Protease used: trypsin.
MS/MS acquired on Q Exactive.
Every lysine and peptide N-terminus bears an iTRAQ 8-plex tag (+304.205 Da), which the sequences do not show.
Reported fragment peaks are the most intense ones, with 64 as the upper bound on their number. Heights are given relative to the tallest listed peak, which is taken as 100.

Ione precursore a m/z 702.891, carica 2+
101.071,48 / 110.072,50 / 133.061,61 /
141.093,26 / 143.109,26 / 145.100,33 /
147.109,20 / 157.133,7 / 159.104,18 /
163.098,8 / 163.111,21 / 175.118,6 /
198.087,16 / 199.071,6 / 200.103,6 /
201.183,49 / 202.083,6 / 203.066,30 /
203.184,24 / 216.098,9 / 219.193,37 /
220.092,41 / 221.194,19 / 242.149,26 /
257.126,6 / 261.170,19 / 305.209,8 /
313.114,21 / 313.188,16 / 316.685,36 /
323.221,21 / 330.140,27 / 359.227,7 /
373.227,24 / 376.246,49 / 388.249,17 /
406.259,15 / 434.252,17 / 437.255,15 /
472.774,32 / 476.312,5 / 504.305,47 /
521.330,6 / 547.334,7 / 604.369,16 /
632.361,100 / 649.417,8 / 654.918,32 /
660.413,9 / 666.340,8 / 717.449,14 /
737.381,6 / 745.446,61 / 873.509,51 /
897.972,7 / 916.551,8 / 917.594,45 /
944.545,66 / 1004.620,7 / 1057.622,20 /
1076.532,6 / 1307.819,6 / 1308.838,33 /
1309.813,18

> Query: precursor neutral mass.
(m/z − 1.00728) × 2 = 1403.767 Da.

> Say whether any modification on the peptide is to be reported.
No, there is none to report.

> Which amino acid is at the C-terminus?
Asparagine (N)

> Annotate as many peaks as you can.
m/z 133.061: y1
m/z 220.092: y2
m/z 376.246: b1
m/z 504.305: b2
m/z 632.361: b3
m/z 745.446: b4
m/z 873.509: b5
m/z 944.545: b6
m/z 1057.622: b7
m/z 202.083: y2-H2O
m/z 203.066: y2-NH3
m/z 330.140: y3-H2O
m/z 476.312: a2
m/z 604.369: a3
m/z 717.449: a4
m/z 916.551: a6
m/z 313.188: int IQA
m/z 101.071: Q immonium
m/z 305.209: whole tag

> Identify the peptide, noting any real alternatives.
{"AQQIQALQSN": "99%"}

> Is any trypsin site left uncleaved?
No missed cleavages.

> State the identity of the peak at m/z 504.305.
At m/z 504.305: b2, corresponding to the first 2 residues (AQ), charge 1+.